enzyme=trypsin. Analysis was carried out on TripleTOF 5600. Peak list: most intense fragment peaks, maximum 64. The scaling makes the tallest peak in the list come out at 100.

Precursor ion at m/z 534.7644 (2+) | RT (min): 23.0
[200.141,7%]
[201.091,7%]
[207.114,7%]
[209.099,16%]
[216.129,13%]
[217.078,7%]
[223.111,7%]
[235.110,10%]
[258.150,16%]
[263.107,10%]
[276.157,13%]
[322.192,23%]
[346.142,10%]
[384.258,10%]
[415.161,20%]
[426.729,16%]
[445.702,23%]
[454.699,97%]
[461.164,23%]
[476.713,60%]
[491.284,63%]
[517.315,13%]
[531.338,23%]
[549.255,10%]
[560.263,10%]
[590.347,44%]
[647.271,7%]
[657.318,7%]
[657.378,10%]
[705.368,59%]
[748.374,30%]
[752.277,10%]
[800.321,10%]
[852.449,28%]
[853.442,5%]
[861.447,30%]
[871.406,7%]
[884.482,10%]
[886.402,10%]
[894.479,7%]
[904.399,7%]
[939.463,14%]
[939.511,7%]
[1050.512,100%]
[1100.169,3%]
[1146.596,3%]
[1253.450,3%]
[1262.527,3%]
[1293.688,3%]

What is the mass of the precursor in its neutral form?
1067.514 Da, the result of (m/z minus 1.00728) times 2.

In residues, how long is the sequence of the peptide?
9 residues in total.

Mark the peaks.
y(2)	276.157
y(4)	491.284
y(5)	590.347
y(6)	705.368
y(7)	852.449
y(7) 2+	426.729
y(8)	939.463
b(2)	217.078
y(2)-H2O	258.150
b(3)-H2O	346.142
b(4)-H2O	461.164
b(6)-H2O	647.271
b(8)-H2O	904.399

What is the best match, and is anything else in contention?
ESFDVSKEK
Reliability: 99%